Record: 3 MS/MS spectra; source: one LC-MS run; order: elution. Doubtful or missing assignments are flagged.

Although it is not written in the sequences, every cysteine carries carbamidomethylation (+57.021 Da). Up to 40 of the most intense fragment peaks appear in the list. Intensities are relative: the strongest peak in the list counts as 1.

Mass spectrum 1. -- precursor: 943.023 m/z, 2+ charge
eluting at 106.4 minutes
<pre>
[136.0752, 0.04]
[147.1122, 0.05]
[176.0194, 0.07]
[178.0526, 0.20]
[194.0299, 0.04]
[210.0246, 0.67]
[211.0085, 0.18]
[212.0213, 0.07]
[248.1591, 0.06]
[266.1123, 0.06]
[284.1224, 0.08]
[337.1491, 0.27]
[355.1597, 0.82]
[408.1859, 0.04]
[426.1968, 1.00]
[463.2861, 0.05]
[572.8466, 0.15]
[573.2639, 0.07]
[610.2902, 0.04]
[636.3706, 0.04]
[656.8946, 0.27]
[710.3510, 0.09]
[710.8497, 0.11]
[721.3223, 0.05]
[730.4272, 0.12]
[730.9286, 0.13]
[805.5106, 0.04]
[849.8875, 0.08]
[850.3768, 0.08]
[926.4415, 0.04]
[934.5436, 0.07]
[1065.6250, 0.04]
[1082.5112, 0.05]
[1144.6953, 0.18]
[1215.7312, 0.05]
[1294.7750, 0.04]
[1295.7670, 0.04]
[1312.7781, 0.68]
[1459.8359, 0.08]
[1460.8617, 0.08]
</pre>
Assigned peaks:
m/z 426.1968: b5
m/z 355.1597: b4
m/z 1312.7781: y12
m/z 656.8946: y12²⁺
m/z 337.1491: b4-H2O
m/z 1144.6953: y10
m/z 572.8466: y10²⁺
m/z 730.9286: y13²⁺ 13C
m/z 730.4272: y13²⁺
m/z 284.1224: b3
m/z 1459.8359: y13
m/z 573.2639: b6
m/z 266.1123: b3-H2O
m/z 248.1591: y2
m/z 1215.7312: y11
m/z 147.1122: y1
m/z 463.2861: y4
m/z 805.5106: y7
m/z 408.1859: b5-H2O
m/z 636.3706: PAPIEK internal
m/z 1294.7750: y12-H2O
Proposed peptide: VN(-17.03)SAAFPAPIEKTISKTK (prob. 70%)

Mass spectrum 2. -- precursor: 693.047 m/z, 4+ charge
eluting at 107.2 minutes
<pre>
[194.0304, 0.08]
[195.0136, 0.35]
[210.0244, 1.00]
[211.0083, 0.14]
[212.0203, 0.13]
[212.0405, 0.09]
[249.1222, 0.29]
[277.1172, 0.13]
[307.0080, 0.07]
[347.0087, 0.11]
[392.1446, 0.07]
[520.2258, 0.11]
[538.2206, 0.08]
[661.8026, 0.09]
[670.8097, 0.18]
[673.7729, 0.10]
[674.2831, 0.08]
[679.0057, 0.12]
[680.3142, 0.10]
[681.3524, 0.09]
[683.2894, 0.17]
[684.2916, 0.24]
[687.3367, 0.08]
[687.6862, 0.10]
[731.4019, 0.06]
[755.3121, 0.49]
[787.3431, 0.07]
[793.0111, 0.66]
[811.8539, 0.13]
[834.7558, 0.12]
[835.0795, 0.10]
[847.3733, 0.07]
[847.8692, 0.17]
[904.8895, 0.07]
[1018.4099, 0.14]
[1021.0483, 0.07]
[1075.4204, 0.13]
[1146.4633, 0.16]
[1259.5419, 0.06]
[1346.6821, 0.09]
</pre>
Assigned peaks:
m/z 793.0111: y20³⁺
m/z 755.3121: y12²⁺
m/z 249.1222: a2
m/z 684.2916: PRDAED internal
m/z 847.8692: y14²⁺ 13C
m/z 683.2894: y5
m/z 1146.4633: b10
m/z 1018.4099: y8
m/z 277.1172: b2
m/z 811.8539: y13²⁺
m/z 1075.4204: b9
m/z 520.2258: y4
m/z 673.7729: y11²⁺
m/z 538.2206: b9²⁺
m/z 904.8895: y15²⁺
m/z 847.3733: y14²⁺
m/z 392.1446: b3
m/z 1259.5419: b11
Proposed peptide: FEDPRDAEDAIYGRN(+0.98)GYDYGQCR selected as M+1 (prob. 90%)
Bond coverage: 10 of 22

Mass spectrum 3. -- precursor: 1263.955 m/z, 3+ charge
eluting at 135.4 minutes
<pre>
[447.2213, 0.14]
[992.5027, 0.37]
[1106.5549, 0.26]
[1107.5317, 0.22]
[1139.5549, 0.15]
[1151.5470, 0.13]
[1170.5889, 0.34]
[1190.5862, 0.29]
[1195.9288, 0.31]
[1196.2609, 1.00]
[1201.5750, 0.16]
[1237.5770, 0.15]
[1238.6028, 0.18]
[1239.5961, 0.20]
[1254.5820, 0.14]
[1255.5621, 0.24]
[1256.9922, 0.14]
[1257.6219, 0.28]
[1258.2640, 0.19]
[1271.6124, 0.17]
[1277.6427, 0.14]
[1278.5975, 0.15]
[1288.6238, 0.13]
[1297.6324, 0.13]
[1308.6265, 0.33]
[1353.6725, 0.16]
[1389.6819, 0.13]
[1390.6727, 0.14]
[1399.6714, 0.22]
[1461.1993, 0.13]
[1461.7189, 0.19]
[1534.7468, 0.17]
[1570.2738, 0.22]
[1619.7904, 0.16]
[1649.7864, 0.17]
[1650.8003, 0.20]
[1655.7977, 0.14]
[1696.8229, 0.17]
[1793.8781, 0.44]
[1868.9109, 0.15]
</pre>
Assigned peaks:
m/z 992.5027: y9
m/z 1308.6265: y12
m/z 1257.6219: prec-NH3³⁺
m/z 1106.5549: y10
m/z 1570.2738: y29²⁺
m/z 1650.8003: y15
m/z 1534.7468: y28²⁺
m/z 1619.7904: y30²⁺
m/z 1237.5770: y11
m/z 1390.6727: y13-NH3
m/z 447.2213: PSYV internal
m/z 1389.6819: y13-H2O
m/z 1461.1993: y27²⁺
Proposed peptide: TTPSYVAFTDTERLIGDAAKN(+0.98)QVAMNPTNTVFDAK selected as M+2 (prob. 65%); else TTPSYVAFTDTERLIGDAAKNQ(+0.98)VAMNPTNTVFDAK selected as M+2 (prob. 15%); else TTPSYVAFTDTERLIGDAAKNQVAMN(+0.98)PTNTVFDAK selected as M+2 (prob. 10%)

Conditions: Species listed for the study: Homo sapiens and Mus musculus. Proteolytic enzyme: trypsin. Spectrometer: Q Exactive.